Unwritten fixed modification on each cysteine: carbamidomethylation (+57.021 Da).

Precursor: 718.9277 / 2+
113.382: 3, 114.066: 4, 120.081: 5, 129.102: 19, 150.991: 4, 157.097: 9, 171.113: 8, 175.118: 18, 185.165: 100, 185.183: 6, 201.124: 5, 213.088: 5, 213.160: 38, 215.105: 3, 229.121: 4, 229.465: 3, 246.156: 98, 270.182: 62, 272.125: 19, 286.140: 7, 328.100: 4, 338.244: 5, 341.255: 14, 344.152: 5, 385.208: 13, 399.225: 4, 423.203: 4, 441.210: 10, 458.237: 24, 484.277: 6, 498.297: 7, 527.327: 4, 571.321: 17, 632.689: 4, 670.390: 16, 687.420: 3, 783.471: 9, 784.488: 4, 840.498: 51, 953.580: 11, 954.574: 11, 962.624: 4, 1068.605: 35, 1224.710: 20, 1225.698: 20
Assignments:
mz,ion
129.102,int GV-28
157.097,int GV
171.113,int IG
175.118,y1
185.165,a2
201.124,int DL-28
213.088,int PD
213.160,b2
215.105,int VD
229.121,int DL
246.156,y2
270.182,b3
272.125,int GVD
286.140,int DLG
385.208,int IGVD
399.225,int DLGL
441.210,y4-17
458.237,y4
484.277,b5
571.321,y5
670.390,y6
783.471,y7
840.498,y8
953.580,y9
1068.605,y10
Peptide call: VIGVDLGLVIPDAR
Probability: 0.99
Competing matches: none
Mass error: +0.7 ppm | Share of listed intensity explained: 81% | Cleavages seen: 11 of 13 | Precursor neutral mass: 1435.841 Da

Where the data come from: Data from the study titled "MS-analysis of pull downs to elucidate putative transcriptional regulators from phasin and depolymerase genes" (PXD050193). The sample was sourced from Cupriavidus necator H16. Conditions of this sample: strain: Re2058/pCB113 (derived from H16); material: promoter pull-down eluate from crude protein extract; medium: mineral salts medium with canola oil and urea; treatment: promoter DNA pull-down. Digestion: trypsin. Spectrometer: Q Exactive HF. These are deconvoluted peaks, so an ion of higher charge, the precursor included, can appear at its 1+ m/z.